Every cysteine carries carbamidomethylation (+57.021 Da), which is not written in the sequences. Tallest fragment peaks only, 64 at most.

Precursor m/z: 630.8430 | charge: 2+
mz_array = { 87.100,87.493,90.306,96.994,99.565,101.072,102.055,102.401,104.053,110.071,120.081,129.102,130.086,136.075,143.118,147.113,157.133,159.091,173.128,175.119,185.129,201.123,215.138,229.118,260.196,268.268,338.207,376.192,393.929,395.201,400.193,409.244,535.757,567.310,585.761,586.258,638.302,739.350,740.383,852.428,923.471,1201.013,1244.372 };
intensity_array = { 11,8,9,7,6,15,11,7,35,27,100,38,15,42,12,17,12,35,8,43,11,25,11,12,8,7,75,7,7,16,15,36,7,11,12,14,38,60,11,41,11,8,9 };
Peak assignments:
* 175.12 = y_1 +R
* 395.20 = y_3 +GY
* 638.30 = y_5 +GW
* 739.35 = y_6 +T
* 852.43 = y_7 +L
* 923.47 = y_8 +A
* 338.21 = b_3 +(pyro)-QIL
* 409.24 = b_4 +A
* 157.13 = internal-LA-CO
* 185.13 = internal-LA
* 215.14 = internal-LT
* 101.07 = immonium Q
* 136.08 = immonium Y
* 159.09 = immonium W
Likeliest peptide: (pyro)-QILALTGWGYR - very high
Modifications: cyclisation to pyroglutamate on the N-terminus; Calculated monoisotopic mass: 1259.6663 Da; Precursor mass error: +4.1 ppm; Share of listed intensity explained: 49%; Protein match: Maspardin (SPG21, Q9NZD8); Species: Homo sapiens

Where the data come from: Biological source: Homo sapiens. Experimental condition: strain: RT-112; material: cultured cells; genotype: HDAC5 overexpression (lentiviral); health: urothelial carcinoma; medium: DMEM GlutaMAX with 10% fetal calf serum. enzyme=trypsin. How were the spectra acquired? On Q Exactive, using HCD.